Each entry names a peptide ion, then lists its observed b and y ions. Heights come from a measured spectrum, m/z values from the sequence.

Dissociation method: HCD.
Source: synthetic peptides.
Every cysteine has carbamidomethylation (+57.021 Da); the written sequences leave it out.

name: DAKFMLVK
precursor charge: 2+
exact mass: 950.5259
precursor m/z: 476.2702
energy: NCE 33
| MZ | height | annotation |
| ---: | ---: | ---: |
| 147.113 | 9999 | y1 |
| 187.071 | 1021 | b2 |
| 246.181 | 3545 | y2 |
| 315.166 | 759 | b3 |
| 359.265 | 1457 | y3 |
| 383.238 | 3257 | y6++ |
| 418.757 | 2946 | y7++ |
| 462.235 | 1460 | b4 |
| 490.306 | 1866 | y4 |
| 593.275 | 2453 | b5 |
| 637.374 | 7436 | y5 |
| 706.359 | 3132 | b6 |
| 765.469 | 2961 | y6 |
| 805.428 | 752 | b7 |
| 836.506 | 199 | y7 |

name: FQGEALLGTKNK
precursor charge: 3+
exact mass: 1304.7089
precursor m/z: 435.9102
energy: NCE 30
| MZ | height | annotation |
| ---: | ---: | ---: |
| 131.081 | 724 | y2++ |
| 147.113 | 4912 | y1 |
| 261.156 | 1992 | y2 |
| 274.164 | 575 | y5++ |
| 276.134 | 3803 | b2 |
| 330.706 | 1422 | y6++ |
| 389.251 | 653 | y3 |
| 422.766 | 2213 | y8++ |
| 490.298 | 1174 | y4 |
| 515.798 | 9999 | y10++ |
| 533.235 | 1164 | b5 |
| 547.320 | 9604 | y5 |
| 579.828 | 2136 | y11++ |
| 646.320 | 1087 | b6 |
| 660.404 | 5268 | y6 |
| 773.488 | 671 | y7 |
| 844.525 | 883 | y8 |

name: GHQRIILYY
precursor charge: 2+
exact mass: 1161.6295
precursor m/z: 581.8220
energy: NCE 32
| MZ | height | annotation |
| ---: | ---: | ---: |
| 182.081 | 3852 | y1 |
| 195.088 | 3195 | b2 |
| 240.127 | 1296 | b4++ |
| 296.669 | 4641 | b5++ |
| 323.146 | 321 | b3 |
| 345.145 | 4414 | y2 |
| 353.211 | 9232 | b6++ |
| 409.753 | 6679 | b7++ |
| 420.753 | 310 | y6++ |
| 458.229 | 140 | y3 |
| 479.247 | 1946 | b4 |
| 491.285 | 1302 | b8++ |
| 553.311 | 268 | y8++ |
| 592.331 | 3286 | b5 |
| 705.415 | 6425 | b6 |
| 818.500 | 9999 | b7 |
| 840.498 | 589 | y6 |
| 968.556 | 2400 | y7 |
| 981.563 | 2080 | b8 |

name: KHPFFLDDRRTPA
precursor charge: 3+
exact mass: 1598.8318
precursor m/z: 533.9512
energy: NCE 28
| MZ | height | annotation |
| ---: | ---: | ---: |
| 187.108 | 73 | y2 |
| 266.161 | 842 | b2 |
| 288.155 | 18 | y3 |
| 300.682 | 266 | y5++ |
| 358.196 | 1359 | y6++ |
| 363.214 | 15 | b3 |
| 444.257 | 18 | y4 |
| 472.251 | 25 | y8++ |
| 545.786 | 70 | y9++ |
| 600.358 | 160 | y5 |
| 619.320 | 244 | y10++ |
| 667.846 | 9999 | y11++ |
| 715.385 | 37 | y6 |
| 736.376 | 992 | y12++ |
| 885.462 | 131 | b7 |
| 1000.489 | 26 | b8 |

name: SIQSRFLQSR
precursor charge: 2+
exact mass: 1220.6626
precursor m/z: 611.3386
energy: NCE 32
| MZ | height | annotation |
| ---: | ---: | ---: |
| 175.119 | 9999 | y1 |
| 201.123 | 6137 | b2 |
| 262.151 | 3432 | y2 |
| 329.182 | 2876 | b3 |
| 390.210 | 3798 | y3 |
| 403.735 | 541 | y6++ |
| 416.214 | 475 | b4 |
| 447.251 | 1703 | y7++ |
| 503.294 | 3845 | y4 |
| 511.281 | 2990 | y8++ |
| 567.823 | 715 | y9++ |
| 572.315 | 3352 | b5 |
| 650.362 | 8803 | y5 |
| 719.383 | 2085 | b6 |
| 832.468 | 5102 | b7 |
| 960.526 | 7685 | b8 |
| 1047.558 | 4519 | b9 |

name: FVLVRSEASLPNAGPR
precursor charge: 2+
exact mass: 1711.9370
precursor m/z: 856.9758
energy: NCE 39
| MZ | height | annotation |
| ---: | ---: | ---: |
| 175.119 | 3606 | y1 |
| 247.144 | 9999 | b2 |
| 272.172 | 1174 | y2 |
| 329.193 | 1077 | y3 |
| 360.228 | 3715 | b3 |
| 400.230 | 947 | y4 |
| 459.297 | 598 | b4 |
| 514.273 | 426 | y5 |
| 611.326 | 3225 | y6 |
| 615.398 | 1329 | b5 |
| 724.410 | 1078 | y7 |
| 733.907 | 755 | y14++ |
| 811.442 | 1910 | y8 |
| 831.472 | 907 | b7 |
| 882.479 | 4040 | y9 |
| 902.509 | 512 | b8 |
| 989.541 | 2097 | b9 |
| 1011.522 | 1427 | y10 |
| 1098.554 | 6210 | y11 |
| 1102.625 | 2795 | b10 |
| 1313.721 | 1155 | b12 |
| 1441.780 | 909 | b14 |

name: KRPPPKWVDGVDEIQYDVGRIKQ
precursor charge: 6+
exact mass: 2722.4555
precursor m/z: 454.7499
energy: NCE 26
| MZ | height | annotation |
| ---: | ---: | ---: |
| 147.076 | 2414 | y1 |
| 275.171 | 371 | y2 |
| 285.203 | 1418 | b2 |
| 301.193 | 398 | y5++ |
| 326.850 | 346 | y8+++ |
| 350.727 | 2505 | y6++ |
| 352.732 | 243 | b6++ |
| 369.537 | 293 | y9+++ |
| 407.231 | 282 | y10+++ |
| 408.240 | 2571 | y7++ |
| 420.912 | 535 | b11+++ |
| 450.245 | 174 | y11+++ |
| 459.254 | 5502 | b12+++ |
| 489.772 | 8930 | y8++ |
| 495.306 | 796 | b8++ |
| 502.268 | 2008 | b13+++ |
| 552.819 | 851 | b9++ |
| 553.801 | 4904 | y9++ |
| 581.330 | 2442 | b10++ |
| 601.378 | 2588 | y5 |
| 610.343 | 275 | y10++ |
| 630.864 | 3833 | b11++ |
| 674.865 | 217 | y11++ |
| 688.378 | 9999 | b12++ |
| 700.446 | 1542 | y6 |
| 752.899 | 5488 | b13++ |
| 809.441 | 246 | b14++ |
| 815.473 | 1722 | y7 |
| 978.537 | 193 | y8 |

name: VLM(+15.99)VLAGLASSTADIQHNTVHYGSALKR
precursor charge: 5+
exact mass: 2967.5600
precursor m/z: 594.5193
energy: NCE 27
| MZ | height | annotation |
| ---: | ---: | ---: |
| 175.119 | 644 | y1 |
| 213.160 | 1037 | b2 |
| 311.175 | 150 | y8+++ |
| 360.195 | 1548 | b3 |
| 397.730 | 152 | y7++ |
| 459.264 | 772 | b4 |
| 461.581 | 103 | y12+++ |
| 466.259 | 977 | y8++ |
| 504.267 | 69 | y13+++ |
| 515.793 | 126 | y9++ |
| 541.962 | 363 | y14+++ |
| 566.317 | 251 | y10++ |
| 572.348 | 809 | b5 |
| 574.367 | 113 | y5 |
| 580.304 | 1058 | y15+++ |
| 603.983 | 2086 | y16+++ |
| 623.339 | 626 | y11++ |
| 631.389 | 663 | y6 |
| 637.666 | 3755 | y17+++ |
| 643.385 | 597 | b6 |
| 666.677 | 5205 | y18+++ |
| 691.868 | 950 | y12++ |
| 695.687 | 9999 | y19+++ |
| 700.406 | 5068 | b7 |
| 719.366 | 5825 | y20+++ |
| 755.897 | 690 | y13++ |
| 776.068 | 480 | y22+++ |
| 794.452 | 839 | y7 |
| 799.747 | 359 | y23+++ |
| 812.439 | 539 | y14++ |
| 813.490 | 1691 | b8 |
| 869.953 | 662 | y15++ |
| 870.465 | 608 | y25+++ |
| 884.527 | 283 | b9 |
| 905.471 | 504 | y16++ |
| 931.511 | 278 | y8 |
| 955.995 | 408 | y17++ |
| 999.511 | 164 | y18++ |

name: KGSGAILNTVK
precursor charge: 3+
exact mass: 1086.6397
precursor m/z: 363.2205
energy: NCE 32
| MZ | height | annotation |
| ---: | ---: | ---: |
| 137.081 | 124 | b3++ |
| 147.113 | 3711 | y1 |
| 186.124 | 884 | b2 |
| 246.181 | 2805 | y2 |
| 273.156 | 523 | b3 |
| 287.682 | 100 | y5++ |
| 330.177 | 1719 | b4 |
| 347.229 | 2063 | y3 |
| 401.214 | 9999 | b5 |
| 461.272 | 4895 | y4 |
| 514.298 | 4421 | b6 |
| 574.356 | 5117 | y5 |
| 627.382 | 239 | b7 |
| 687.440 | 180 | y6 |

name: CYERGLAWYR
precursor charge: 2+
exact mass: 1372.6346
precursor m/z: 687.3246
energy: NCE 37
| MZ | height | annotation |
| ---: | ---: | ---: |
| 175.119 | 9999 | y1 |
| 324.101 | 1715 | b2 |
| 338.182 | 1291 | y2 |
| 453.144 | 685 | b3 |
| 461.256 | 2585 | y7++ |
| 524.262 | 1994 | y3 |
| 595.299 | 2693 | y4 |
| 607.309 | 539 | y9++ |
| 609.245 | 1050 | b4 |
| 708.383 | 1100 | y5 |
| 765.404 | 5693 | y6 |
| 779.350 | 1106 | b6 |
| 850.388 | 5307 | b7 |
| 1036.467 | 2654 | b8 |
| 1199.530 | 976 | b9 |

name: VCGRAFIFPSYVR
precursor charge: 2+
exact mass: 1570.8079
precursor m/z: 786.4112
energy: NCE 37
| MZ | height | annotation |
| ---: | ---: | ---: |
| 175.119 | 9999 | y1 |
| 260.106 | 1908 | b2 |
| 437.251 | 484 | y3 |
| 473.229 | 1947 | b4 |
| 524.283 | 448 | y4 |
| 621.336 | 4716 | y5 |
| 656.862 | 582 | y11++ |
| 691.334 | 1454 | b6 |
| 736.877 | 746 | y12++ |
| 768.404 | 5107 | y6 |
| 804.419 | 2951 | b7 |
| 881.488 | 3444 | y7 |
| 951.487 | 5829 | b8 |
| 1028.556 | 3779 | y8 |
| 1099.594 | 5727 | y9 |
| 1135.572 | 1971 | b10 |
| 1298.635 | 1389 | b11 |